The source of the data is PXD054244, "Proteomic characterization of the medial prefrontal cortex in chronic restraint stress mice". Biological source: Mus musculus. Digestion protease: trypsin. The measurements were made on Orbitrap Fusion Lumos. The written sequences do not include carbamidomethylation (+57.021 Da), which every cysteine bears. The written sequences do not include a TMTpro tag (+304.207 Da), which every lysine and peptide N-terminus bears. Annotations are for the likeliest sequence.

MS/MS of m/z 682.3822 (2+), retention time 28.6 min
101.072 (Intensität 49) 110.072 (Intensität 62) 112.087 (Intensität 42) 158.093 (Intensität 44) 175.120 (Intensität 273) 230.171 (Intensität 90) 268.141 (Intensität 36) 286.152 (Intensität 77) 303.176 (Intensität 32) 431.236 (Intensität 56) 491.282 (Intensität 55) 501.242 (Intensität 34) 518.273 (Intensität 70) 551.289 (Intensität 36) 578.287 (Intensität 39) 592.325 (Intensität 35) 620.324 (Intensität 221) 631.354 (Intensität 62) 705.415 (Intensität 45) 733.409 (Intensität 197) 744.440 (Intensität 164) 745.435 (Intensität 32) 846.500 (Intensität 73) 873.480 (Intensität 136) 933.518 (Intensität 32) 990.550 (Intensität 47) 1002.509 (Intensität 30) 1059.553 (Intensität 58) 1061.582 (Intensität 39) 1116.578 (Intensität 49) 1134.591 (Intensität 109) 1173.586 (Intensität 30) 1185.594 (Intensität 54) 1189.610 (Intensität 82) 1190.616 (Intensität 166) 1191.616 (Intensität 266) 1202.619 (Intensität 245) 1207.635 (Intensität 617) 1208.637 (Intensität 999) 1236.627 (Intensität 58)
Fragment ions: 101.072 [imm. Q]; 112.087 [imm. R-NH3]; 158.093 [y1-NH3]; 175.120 [y1]; 286.152 [y2-NH3]; 303.176 [y2]; 431.236 [y4]; 491.282 [b2]; 501.242 [y5-NH3]; 518.273 [y5]; 592.325 [a3]; 620.324 [b3]; 631.354 [y6]; 705.415 [a4]; 733.409 [b4]; 744.440 [y7]; 846.500 [b5]; 873.480 [y8]; 933.518 [b6]; 990.550 [b7]; 1002.509 [y9]; 1061.582 [b8]
Proposed sequence: GEEILSGAQR
Reliability: very strong, 99%
Alternative assignments: -
Modified residues: only the fixed ones
Precursor mass error: +5.2 ppm
Explained intensity: 37%
Protein: Aspartate--tRNA ligase, cytoplasmic (Dars1, Q922B2)
Location: 422-431